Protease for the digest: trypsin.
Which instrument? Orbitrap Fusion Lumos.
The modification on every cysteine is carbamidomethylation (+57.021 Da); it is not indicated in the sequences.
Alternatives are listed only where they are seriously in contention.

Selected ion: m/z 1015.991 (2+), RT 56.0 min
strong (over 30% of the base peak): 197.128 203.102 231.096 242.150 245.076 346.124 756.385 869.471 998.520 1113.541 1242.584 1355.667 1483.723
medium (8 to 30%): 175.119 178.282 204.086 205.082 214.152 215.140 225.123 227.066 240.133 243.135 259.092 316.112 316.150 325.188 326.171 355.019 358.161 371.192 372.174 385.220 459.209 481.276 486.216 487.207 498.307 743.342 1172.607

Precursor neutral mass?
Computed: 2029.967 Da. Method: (m/z − 1.00728) × 2.

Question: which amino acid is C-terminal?
Alanine, i.e. A.

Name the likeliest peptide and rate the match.
KQQIEELEDELQITEDA (confidence 99%)

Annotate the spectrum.
197.128	internal-IT-H2O
203.102	internal-TE-CO
205.082	y2
215.140	internal-IT
225.123	internal-IE-H2O
227.066	internal-ED-H2O
231.096	internal-TE
240.133	b2-NH3
242.150	internal-QI
243.135	internal-IE
245.076	internal-ED
259.092	internal-EE
316.112	y3-H2O
346.124	internal-TED
358.161	internal-LED
371.192	internal-QIE
372.174	internal-IEE
385.220	b3
459.209	internal-ITED
481.276	b4-NH3
486.216	internal-DELQ
487.207	internal-ELED
498.307	b4
756.385	b6
869.471	b7
998.520	b8
1113.541	b9
1242.584	b10
1355.667	b11
1483.723	b12

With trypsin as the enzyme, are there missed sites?
Count: 1. Location: after K1.

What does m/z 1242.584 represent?
The peak at m/z 1242.584 is assigned to b10, which represents the first 10 residues (KQQIEELEDE), charge 1+.

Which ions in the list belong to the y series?
y2.

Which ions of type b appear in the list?
b3, b4, b6, b7, b8, b9, b10, b11 and b12.